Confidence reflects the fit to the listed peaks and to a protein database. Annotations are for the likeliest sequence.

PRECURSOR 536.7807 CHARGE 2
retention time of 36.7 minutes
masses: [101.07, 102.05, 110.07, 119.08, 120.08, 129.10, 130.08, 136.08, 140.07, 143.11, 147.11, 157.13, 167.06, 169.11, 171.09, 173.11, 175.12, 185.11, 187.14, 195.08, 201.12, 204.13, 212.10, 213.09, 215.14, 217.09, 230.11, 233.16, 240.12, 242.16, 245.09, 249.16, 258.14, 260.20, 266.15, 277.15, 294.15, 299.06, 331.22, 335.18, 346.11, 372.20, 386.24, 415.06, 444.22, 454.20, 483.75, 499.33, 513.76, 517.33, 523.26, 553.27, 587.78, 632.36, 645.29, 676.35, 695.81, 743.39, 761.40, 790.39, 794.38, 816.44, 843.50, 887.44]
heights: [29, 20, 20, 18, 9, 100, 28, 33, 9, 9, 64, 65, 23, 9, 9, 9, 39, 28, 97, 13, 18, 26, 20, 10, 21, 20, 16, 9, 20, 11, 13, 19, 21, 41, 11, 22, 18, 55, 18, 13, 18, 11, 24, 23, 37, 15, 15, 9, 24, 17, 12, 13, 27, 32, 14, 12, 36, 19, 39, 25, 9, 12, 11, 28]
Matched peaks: {"260.20": "y2", "761.40": "y6", "632.36": "y5", "102.05": "Imm-E", "743.39": "y6-H2O", "294.15": "b3-H2O", "517.33": "y4", "372.20": "y6-H2O^2+", "213.09": "b2", "499.33": "y4-H2O"}
Plausible peptides:
#1 (-17.03)-QTVEDEKLK | high, 90%
Elemental formula: C46H77N11O18
Monoisotopic mass: 1071.5448 Da
Bond coverage: 5 of 8
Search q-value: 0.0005
Neutral mass: 1071.547 Da
Order not fixed by the main ion series: Q1-T2, E6-K7, L8-K9

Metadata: Sample: Gallus gallus. Sample conditions: strain: specific-pathogen-free White Leghorn; material: spleen; time: 4 days post-infection. The peptides come from proteins digested with trypsin. Acquired on Q Exactive.